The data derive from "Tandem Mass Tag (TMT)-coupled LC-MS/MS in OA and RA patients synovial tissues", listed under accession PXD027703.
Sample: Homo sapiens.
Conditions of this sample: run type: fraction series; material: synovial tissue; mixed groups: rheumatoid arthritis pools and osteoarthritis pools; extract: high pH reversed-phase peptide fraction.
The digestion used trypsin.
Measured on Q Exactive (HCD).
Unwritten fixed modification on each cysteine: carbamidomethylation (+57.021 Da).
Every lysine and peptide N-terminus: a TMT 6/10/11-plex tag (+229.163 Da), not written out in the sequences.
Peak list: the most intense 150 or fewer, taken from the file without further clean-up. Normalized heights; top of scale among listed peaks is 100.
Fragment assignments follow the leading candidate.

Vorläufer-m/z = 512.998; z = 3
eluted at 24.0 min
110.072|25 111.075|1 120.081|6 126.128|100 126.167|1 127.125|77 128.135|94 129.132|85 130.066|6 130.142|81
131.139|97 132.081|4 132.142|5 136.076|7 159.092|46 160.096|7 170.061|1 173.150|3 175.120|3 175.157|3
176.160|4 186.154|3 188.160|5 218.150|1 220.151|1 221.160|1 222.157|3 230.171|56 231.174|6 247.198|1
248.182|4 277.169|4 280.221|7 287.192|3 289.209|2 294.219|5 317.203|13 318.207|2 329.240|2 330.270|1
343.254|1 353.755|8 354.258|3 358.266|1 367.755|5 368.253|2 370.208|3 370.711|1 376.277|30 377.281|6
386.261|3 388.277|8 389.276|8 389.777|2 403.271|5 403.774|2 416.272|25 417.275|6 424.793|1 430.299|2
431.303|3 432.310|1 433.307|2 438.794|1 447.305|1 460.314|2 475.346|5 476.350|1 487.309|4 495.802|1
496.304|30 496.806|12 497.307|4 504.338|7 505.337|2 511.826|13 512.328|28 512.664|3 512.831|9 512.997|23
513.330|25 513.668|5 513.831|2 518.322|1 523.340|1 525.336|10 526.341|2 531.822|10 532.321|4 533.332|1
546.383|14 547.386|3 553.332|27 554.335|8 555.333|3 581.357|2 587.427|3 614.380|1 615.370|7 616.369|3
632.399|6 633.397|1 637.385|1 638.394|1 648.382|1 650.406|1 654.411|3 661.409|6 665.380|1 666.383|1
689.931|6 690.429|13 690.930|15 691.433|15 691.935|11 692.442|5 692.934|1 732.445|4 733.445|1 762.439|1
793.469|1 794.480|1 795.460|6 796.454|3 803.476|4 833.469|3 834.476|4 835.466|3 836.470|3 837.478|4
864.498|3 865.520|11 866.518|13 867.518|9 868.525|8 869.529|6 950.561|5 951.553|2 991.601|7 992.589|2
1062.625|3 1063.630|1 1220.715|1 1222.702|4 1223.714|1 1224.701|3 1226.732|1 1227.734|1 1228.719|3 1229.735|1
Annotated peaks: y1 = 376.277; y2 = 475.346; y3 = 546.383; y4 = 661.409; y5 = 732.445; y6 = 803.476; y7 = 950.561; b1 = 587.427; b1(2+) = 294.219; b2(2+) = 367.755; b3(2+) = 403.271; b4(2+) = 438.794; b5 = 991.601; b5(2+) = 496.304; b6 = 1062.625; b6(2+) = 531.822; b7(2+) = 581.357; y1-H2O = 358.266; parent(3+) = 512.997; Imm-F = 120.081; intact tag = 230.171; reporter ion = 126.128; reporter ion = 127.125; reporter ion = 128.135; reporter ion = 129.132; reporter ion = 130.142; reporter ion = 131.139; reporter ion 13C = 132.142; intact tag 13C = 231.174; b2(2+) 13C = 368.253; y1 13C = 377.281; b3(2+) 13C = 403.774; y2 13C = 476.350; b5(2+) 13C = 496.806; b5(2+) 13C2 = 497.307; parent(3+) 13C = 513.330; parent(3+) 13C2 = 513.668; b6(2+) 13C = 532.321; y3 13C = 547.386; y5 13C = 733.445; b6 13C = 1063.630
Suggested sequence: KFAADAVK 0.99
Modifications: only the fixed ones
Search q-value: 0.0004
Protein: Transaldolase (TALDO1, P37837)
Neutral mass: 1535.972 Da
Order taken from the database: none